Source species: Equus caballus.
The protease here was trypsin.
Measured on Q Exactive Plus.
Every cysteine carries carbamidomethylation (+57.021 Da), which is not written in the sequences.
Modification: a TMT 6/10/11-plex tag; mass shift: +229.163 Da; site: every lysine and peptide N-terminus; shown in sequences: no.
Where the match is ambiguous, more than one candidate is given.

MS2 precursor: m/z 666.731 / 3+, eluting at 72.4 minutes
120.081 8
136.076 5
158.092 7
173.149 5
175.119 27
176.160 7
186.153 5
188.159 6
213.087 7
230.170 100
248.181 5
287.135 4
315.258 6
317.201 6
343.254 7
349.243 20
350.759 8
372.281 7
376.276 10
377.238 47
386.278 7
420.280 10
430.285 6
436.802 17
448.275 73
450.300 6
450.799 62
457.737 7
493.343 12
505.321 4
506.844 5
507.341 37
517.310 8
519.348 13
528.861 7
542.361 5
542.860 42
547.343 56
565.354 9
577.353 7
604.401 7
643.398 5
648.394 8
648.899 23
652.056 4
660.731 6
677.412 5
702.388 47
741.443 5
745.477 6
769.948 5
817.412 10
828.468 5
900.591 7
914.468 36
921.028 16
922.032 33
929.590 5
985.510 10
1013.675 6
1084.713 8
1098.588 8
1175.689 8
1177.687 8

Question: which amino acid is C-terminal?
R, that is, arginine.

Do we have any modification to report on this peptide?
Negative.

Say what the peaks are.
- y(1) +R, 175.119
- y(5), 517.310
- y(7) +GQ, 702.388
- y(8) +D, 817.412
- y(9) +P, 914.468
- y(9)++, 457.737
- y(10) +A, 985.510
- y(11) +L, 1098.588
- y(14)++ +KAE, 828.468
- b(1) +L, 343.254
- b(2)++ +K, 350.759
- b(3)++ +A, 386.278
- b(4) +E, 900.591
- b(4)++, 450.799
- b(5) +L, 1013.675
- b(5)++, 507.341
- b(6) +A, 1084.713
- b(6)++, 542.860
- b(8)++ +PD, 648.899
- b(9)++ +G, 677.412
- b(10)++ +Q, 741.443
- b(11)++ +G, 769.948
- y(1)-NH3, 158.092
- a(1), 315.258
- precursor-H2O+++, 660.731
- int PD, 213.087
- whole tag, 230.170

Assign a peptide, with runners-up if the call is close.
#1 LKAELAPDGQGATLR (99%)

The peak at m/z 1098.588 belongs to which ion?
Ion: y(11). m/z: 1098.588. Corresponds to the last 11 residues (LAPDGQGATLR), charge 1+.

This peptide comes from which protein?
BPI fold containing family A member 2 (BPIFA2, F7DU87), residues 112 to 126 (not unique: other genes encoding it, 1).

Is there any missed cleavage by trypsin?
Cleavage did not occur after K2; the total is 1.

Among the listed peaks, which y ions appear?
y1, y5, y7, y8, y9, y10, y11 and y14.